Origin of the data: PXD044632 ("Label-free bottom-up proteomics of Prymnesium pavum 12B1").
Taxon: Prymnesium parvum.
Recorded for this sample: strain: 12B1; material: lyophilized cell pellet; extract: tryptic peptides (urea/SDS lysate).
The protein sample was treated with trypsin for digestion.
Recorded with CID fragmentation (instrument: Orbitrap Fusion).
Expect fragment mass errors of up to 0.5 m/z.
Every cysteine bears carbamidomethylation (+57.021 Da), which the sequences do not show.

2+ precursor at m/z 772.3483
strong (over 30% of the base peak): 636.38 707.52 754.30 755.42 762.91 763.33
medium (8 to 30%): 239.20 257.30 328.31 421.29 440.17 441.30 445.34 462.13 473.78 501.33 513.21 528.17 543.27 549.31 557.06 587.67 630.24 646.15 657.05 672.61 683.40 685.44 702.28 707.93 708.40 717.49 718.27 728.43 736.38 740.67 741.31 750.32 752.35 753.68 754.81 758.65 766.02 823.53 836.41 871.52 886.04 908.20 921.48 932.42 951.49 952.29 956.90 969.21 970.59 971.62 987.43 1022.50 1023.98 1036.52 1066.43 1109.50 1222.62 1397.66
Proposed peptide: SSM[Oxidation]LSADEASAM[Oxidation]LAK (99%)
PTMs: oxidation on M3 and oxidation on M12; Calculated monoisotopic mass: 1542.6906 Da; Mass error: -5.5 ppm; Bonds covered: 11 of 14; Protein: tRNA-binding domain-containing protein (AB1Y20_011333, A0AB34IMX3); Precursor neutral mass: 1542.682 Da; Residues whose order the peaks leave open: M12-A14
Peaks accounted for: y5 = 549.31; y6 = 636.38; y13++ = 685.44; y7 = 707.52; prec-H2O++ = 763.33; y8 = 836.41; y9 = 951.49; y10 = 1022.50; b11 = 1066.43; y11 = 1109.50; y12 = 1222.62; b14 = 1397.66